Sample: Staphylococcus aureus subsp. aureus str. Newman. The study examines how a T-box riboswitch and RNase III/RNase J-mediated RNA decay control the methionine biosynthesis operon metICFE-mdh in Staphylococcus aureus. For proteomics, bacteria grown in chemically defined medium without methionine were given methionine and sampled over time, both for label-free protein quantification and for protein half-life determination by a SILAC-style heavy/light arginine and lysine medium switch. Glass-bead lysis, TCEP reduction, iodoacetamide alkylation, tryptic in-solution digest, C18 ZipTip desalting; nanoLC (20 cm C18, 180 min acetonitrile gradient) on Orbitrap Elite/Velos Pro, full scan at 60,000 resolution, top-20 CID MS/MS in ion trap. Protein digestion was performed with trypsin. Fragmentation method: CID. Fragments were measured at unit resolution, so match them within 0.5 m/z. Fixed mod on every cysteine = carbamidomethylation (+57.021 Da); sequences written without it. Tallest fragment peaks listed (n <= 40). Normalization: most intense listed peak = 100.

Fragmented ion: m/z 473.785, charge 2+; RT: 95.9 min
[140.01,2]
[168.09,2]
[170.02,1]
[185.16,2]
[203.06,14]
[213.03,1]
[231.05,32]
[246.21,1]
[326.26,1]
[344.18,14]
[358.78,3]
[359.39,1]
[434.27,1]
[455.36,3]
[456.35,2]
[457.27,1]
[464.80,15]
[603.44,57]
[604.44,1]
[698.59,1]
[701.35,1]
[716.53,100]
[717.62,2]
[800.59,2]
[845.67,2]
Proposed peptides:
- TELPFLVK, probability 99%
Molecular formula: C46H75N9O12
Matched intensity: 92%
Precursor neutral mass: 945.555 Da
Order not fixed by the main ion series: P4-L6
Peak annotations: {"203.06": "a2", "231.05": "b2", "246.21": "y2", "344.18": "b3", "358.78": "y6++", "464.80": "p-H2O++", "603.44": "y5", "604.44": "y5 iso1", "716.53": "y6", "717.62": "y6 iso1", "800.59": "b7", "845.67": "y7"}